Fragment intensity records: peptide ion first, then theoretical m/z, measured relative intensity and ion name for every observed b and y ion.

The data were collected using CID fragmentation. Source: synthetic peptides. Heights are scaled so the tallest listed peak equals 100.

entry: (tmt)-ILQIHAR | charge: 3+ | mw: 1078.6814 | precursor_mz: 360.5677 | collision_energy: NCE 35
m/z (Th)     Relative     Ion
======================================
175.119      14           y1
192.111      39           y3²⁺
246.156      43           y2
248.653      19           y4²⁺
312.682      3            y5²⁺
343.254      26           b1
369.224      2            y6²⁺
383.215      100          y3
417.774      10           b5²⁺
453.292      4            b6²⁺
456.338      47           b2
496.299      41           y4
584.397      59           b3
624.358      3            y5
697.481      20           b4
737.442      1            y6

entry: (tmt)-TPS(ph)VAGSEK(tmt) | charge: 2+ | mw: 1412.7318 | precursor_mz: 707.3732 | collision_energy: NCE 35
m/z (Th)     Relative     Ion
======================================
331.218      30           b1
376.276      12           y1
428.271      1            b2
493.741      3            y7²⁺
505.318      6            y2
542.268      3            y8²⁺
592.350      8            y3
595.269      3            b3
649.372      100          y4
694.337      2            b4
720.409      20           y5
765.375      6            b5
819.477      24           y6
822.396      2            b6
986.476      18           y7
1038.471     2            b8
1083.528     16           y8

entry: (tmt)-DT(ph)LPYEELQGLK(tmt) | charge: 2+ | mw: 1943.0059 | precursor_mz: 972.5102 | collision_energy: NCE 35
m/z (Th)     Relative     Ion
======================================
345.197      14           b1
376.276      21           y1
458.787      1            y6²⁺
489.360      5            y2
523.308      3            y7²⁺
526.211      11           b2
546.381      16           y3
604.840      1            y8²⁺
639.295      8            b3
653.366      2            y9²⁺
674.440      7            y4
709.908      2            y10²⁺
736.348      2            b4
787.524      13           y5
800.415      4            y11²⁺
899.411      8            b5
916.567      32           y6
1028.454     7            b6
1045.609     8            y7
1157.496     5            b7
1208.672     2            y8
1270.581     3            b8
1305.725     100          y9
1398.639     4            b9
1418.809     62           y10
1568.745     7            b11
1599.823     4            y11

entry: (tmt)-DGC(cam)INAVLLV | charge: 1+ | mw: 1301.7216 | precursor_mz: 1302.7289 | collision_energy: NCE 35
m/z (Th)     Relative     Ion
======================================
562.249      6            b3
675.333      8            b4
789.376      24           b5
860.413      50           b6
958.539      2            y9
959.482      94           b7
1072.566     100          b8
1185.650     89           b9